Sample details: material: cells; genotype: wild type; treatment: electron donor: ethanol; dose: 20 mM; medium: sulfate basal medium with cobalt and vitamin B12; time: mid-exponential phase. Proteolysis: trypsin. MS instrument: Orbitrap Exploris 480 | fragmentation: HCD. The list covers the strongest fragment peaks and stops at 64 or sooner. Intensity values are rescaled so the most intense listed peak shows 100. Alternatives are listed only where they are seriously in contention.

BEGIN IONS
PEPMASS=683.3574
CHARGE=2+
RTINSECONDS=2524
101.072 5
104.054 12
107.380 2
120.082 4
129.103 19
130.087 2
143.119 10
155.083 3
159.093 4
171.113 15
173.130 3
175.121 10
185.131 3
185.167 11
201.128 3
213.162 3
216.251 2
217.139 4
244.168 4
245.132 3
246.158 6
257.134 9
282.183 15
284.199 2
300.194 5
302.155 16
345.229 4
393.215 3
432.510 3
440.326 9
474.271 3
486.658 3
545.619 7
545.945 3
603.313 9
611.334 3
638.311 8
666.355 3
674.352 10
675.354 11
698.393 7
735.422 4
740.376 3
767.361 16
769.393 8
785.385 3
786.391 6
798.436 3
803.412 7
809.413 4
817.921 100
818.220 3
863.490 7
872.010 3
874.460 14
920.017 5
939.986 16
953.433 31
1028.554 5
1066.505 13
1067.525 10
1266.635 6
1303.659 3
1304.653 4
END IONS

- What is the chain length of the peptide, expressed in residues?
  Peptide length = 11 residues.

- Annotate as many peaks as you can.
  y1 +R 175.121, y2 +A 246.158, y5 +NMF 638.311, y6 +E 767.361, y7 +W 953.433, y8 +L 1066.505, y10 +SL 1266.635, b3 +VSL 300.194, b3-H2O 282.183, precursor-H2O^2 674.352, imm M 104.054, imm F 120.082, imm W 159.093

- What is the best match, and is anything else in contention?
  VSLLWENMFAR [99%]
Probably co-isolated: LVKVPDEIAYRWALSLAQAEEVAR/4 at m/z 682.63, with b2 213.162, y3 345.229, b4 440.326, y4 474.271, y5 603.313